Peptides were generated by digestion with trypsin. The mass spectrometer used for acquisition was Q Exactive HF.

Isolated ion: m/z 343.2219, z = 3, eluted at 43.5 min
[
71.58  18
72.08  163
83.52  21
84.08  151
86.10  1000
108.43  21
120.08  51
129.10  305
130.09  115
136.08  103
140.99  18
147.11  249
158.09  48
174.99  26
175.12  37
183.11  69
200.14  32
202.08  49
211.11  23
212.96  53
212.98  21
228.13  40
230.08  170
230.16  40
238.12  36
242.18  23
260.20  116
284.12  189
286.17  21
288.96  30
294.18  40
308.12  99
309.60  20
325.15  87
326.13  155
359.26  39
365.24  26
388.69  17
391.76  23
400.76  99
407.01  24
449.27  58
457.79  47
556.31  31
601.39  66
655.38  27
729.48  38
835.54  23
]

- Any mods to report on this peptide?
  Negative.

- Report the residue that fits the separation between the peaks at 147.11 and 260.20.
  Here the gap is 113.09, a match for leucine or isoleucine (L/I) with its residue mass of 113.08.

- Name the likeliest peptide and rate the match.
  - LNAKEIVLK: very high, 99%

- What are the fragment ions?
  {"y1": 147.11, "y2": 260.20, "y3": 359.26, "y5": 601.39, "y6": 729.48, "y6++": 365.24, "y7++": 400.76, "y8++": 457.79, "b2": 228.13, "b5": 556.31, "y1-H2O": 129.10, "y1-NH3": 130.09, "y2-H2O": 242.18, "y7-H2O++": 391.76, "y8-NH3++": 449.27, "b2-NH3": 211.11, "a2": 200.14, "immonium V": 72.08, "immonium K-NH3": 84.08, "immonium L/I": 86.10}

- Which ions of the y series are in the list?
  y1, y2, y3, y5, y6, y7 and y8.

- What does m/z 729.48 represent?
  mz=729.48; ion=y6; description=the last 6 residues (KEIVLK), charge 1+

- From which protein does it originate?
  Succinate--CoA ligase [GDP-forming] subunit beta, mitochondrial (SUCLG2, Q3MHX5), residues 75 to 83 (shared; other genes: 1).

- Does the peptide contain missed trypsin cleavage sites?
  The peptide has 1, after K4.